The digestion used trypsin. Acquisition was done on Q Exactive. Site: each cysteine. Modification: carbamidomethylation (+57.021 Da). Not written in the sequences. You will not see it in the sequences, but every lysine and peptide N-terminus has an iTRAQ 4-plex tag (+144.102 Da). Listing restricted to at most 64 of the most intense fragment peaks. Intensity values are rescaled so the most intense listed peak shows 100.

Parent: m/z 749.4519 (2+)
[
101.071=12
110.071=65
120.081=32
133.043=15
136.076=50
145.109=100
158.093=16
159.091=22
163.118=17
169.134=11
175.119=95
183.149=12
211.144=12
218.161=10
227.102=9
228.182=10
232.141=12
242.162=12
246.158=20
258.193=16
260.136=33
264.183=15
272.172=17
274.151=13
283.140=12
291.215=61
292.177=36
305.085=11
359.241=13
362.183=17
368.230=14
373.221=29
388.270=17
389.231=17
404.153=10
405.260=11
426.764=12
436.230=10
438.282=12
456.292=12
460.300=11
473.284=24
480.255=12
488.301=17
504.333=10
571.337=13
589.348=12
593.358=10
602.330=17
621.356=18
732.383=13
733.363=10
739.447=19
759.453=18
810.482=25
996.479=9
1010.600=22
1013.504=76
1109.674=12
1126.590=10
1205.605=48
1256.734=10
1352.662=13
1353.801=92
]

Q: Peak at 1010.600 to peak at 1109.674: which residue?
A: The gap equals 99.074 and corresponds to valine (V), which has a residue mass of 99.068.

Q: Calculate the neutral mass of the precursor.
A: That works out to 1496.889 Da: (m/z − 1.00728) × 2.

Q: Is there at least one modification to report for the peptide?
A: None to report.

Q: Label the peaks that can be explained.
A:
y1 +R 175.12
y7 739.45
y8 +A 810.48
y10 +TV 1010.60
y11 +V 1109.67
y12 +F 1256.73
b1 +P 242.16
b2 +F 389.23
b3 +V 488.30
b4 +T 589.35
b6 +VA 759.45
y1-NH3 158.09
y3-NH3 368.23
b4-H2O 571.34
a3 460.30
imm(F) 120.08
whole tag 145.11

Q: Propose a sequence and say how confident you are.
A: PFVTVAPLGSPLR (prob. 0.99)

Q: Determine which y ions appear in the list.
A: y1, y7, y8, y10, y11 and y12.